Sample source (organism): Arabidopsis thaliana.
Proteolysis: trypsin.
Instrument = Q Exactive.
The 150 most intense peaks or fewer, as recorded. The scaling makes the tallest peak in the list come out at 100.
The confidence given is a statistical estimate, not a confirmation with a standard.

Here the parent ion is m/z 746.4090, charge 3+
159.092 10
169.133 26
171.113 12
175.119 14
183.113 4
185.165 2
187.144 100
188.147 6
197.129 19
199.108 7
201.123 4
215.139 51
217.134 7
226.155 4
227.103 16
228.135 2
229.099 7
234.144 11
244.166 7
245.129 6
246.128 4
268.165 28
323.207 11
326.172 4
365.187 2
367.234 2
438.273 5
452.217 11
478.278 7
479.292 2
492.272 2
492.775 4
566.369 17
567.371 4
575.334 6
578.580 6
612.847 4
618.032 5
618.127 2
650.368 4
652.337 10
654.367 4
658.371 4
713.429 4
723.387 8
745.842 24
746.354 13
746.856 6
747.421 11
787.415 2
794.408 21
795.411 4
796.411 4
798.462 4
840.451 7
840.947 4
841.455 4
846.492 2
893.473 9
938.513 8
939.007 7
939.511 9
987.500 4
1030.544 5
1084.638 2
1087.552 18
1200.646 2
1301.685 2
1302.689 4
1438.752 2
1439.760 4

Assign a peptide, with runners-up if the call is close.
* TLFPVAVAHTIGHVAATVSMSK	99%

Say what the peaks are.
| m/z | ion |
|---|---|
| 171.113 | int VA |
| 183.113 | int TV-H2O |
| 187.144 | a2 |
| 188.147 | a2 M+1 |
| 197.129 | b2-H2O |
| 201.123 | int TV |
| 215.139 | b2 |
| 217.134 | int FP-CO |
| 234.144 | y2 |
| 245.129 | int FP |
| 268.165 | int PVA |
| 365.187 | y3 |
| 367.234 | int PVAV |
| 438.273 | int PVAVA |
| 452.217 | y4 |
| 575.334 | int PVAVAH |
| 652.337 | y6 |
| 794.408 | y8 |
| 795.411 | y8 M+1 |
| 796.411 | y8 M+2 |
| 840.451 | y17 2+ |
| 840.947 | y17 2+ M+1 |
| 841.455 | y17 2+ M+2 |
| 893.473 | y9 |
| 938.513 | y19 2+ |
| 939.007 | y19 2+ M+1 |
| 939.511 | y19 2+ M+2 |
| 1030.544 | y10 |
| 1087.552 | y11 |
| 1200.646 | y12 |
| 1301.685 | y13 |
| 1438.752 | y14 |

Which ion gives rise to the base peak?
Peak m/z 187.144 -> a2: the first 2 residues (TL), charge 1+, minus CO.

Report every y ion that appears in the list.
y2, y3, y4, y6, y8, y9, y10, y11, y12, y13, y14, y17 and y19.

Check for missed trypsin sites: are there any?
No site was missed.

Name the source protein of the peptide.
Glucose-6-phosphate/phosphate translocator 1, chloroplastic (GPT1, Q9M5A9), residues 161 to 182; number of other genes with the same peptide: 4.